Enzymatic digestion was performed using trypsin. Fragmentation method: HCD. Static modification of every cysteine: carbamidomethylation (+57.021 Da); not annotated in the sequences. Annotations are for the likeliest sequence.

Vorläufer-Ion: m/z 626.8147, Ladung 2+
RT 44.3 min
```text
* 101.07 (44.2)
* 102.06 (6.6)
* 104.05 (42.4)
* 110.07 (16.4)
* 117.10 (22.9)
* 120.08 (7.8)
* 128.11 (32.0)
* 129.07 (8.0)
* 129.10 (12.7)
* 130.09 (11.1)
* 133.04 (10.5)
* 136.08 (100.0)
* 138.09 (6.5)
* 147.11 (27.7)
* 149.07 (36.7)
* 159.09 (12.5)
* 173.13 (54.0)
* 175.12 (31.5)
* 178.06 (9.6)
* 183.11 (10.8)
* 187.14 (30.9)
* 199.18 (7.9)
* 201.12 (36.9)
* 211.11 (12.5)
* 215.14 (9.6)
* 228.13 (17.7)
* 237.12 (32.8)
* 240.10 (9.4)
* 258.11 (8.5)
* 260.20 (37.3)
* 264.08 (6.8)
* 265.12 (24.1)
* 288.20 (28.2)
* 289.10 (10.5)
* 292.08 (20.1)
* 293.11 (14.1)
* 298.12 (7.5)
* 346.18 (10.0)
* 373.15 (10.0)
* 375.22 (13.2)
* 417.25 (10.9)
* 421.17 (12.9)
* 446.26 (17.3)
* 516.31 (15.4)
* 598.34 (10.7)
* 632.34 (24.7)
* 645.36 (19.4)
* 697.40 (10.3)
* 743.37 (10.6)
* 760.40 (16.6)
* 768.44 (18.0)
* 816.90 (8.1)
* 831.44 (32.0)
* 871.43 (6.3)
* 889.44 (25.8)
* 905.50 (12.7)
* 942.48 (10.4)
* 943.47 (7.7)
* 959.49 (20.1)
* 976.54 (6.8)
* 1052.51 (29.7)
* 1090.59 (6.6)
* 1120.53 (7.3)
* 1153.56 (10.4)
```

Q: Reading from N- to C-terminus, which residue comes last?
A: Lysine, written K.

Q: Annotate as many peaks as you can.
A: [(147.11, "y1+ +K"), (260.20, "y2+ +I"), (375.22, "y3+ +D"), (446.26, "y4+ +A"), (632.34, "y5+ +W"), (760.40, "y6+ +Q"), (889.44, "y7+ +E"), (1052.51, "y8+ +Y"), (1153.56, "y9+ +T"), (201.12, "b2+ +VT"), (129.10, "y1-H2O+"), (130.09, "y1-NH3+"), (743.37, "y6-NH3+"), (871.43, "y7-H2O+"), (183.11, "b2-H2O+"), (346.18, "b3-H2O+"), (173.13, "a2+"), (373.15, "WAD internal"), (421.17, "YEQ internal"), (101.07, "Q immonium"), (102.06, "E immonium"), (136.08, "Y immonium"), (159.09, "W immonium")]

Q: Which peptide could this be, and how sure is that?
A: VTYEQWADIK (prob. 99%)

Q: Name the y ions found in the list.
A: y1, y2, y3, y4, y5, y6, y7, y8 and y9.

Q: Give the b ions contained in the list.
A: b2.

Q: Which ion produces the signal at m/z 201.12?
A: The peak at m/z 201.12 is b2+: the first 2 residues (VT), charge 1+.